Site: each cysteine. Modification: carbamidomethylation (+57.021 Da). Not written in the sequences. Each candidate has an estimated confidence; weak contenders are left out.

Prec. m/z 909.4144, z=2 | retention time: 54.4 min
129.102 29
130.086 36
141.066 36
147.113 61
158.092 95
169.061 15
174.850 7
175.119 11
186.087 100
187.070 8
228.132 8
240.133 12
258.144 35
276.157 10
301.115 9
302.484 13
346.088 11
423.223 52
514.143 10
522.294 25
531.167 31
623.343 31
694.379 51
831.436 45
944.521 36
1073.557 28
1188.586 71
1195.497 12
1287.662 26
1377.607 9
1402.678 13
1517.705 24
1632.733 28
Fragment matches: {"y1 +K": 147.113, "y2 +E": 276.157, "y3 +F": 423.223, "y4 +V": 522.294, "y5 +T": 623.343, "y6 +A": 694.379, "y7 +H": 831.436, "y8 +L": 944.521, "y9 +E": 1073.557, "y10 +D": 1188.586, "y11 +V": 1287.662, "y12 +D": 1402.678, "y13 +D": 1517.705, "y14 +D": 1632.733, "b2 +NA": 186.087, "b3 +D": 301.115, "b5 +DD": 531.167, "b11": 1195.497, "y1-18": 129.102, "y1-17": 130.086, "y2-18": 258.144, "b2-17": 169.061, "b5-17": 514.143, "b13-18": 1377.607, "a2": 158.092, "internal AD": 187.070, "internal DDD": 346.088}
Putative peptide: NADDDVDELHATVFEK [99%]
Modified residues: none; Molecular formula: C77H116N20O31; Calculated monoisotopic mass: 1816.8115 Da; Precursor mass error: +1.5 ppm; Intensity explained: 91%; Backbone bonds with an ion: 14 of 15; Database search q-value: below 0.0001

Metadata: The sample is from Microbacterium sp. Proteins were separated by SDS-PAGE, gel bands were excised and digested with trypsin, and peptides were analysed by nanoLC-MS/MS with a 180-min gradient on a Q Exactive HF. The sample was digested using trypsin. Mass spectrometer used: Q Exactive HF.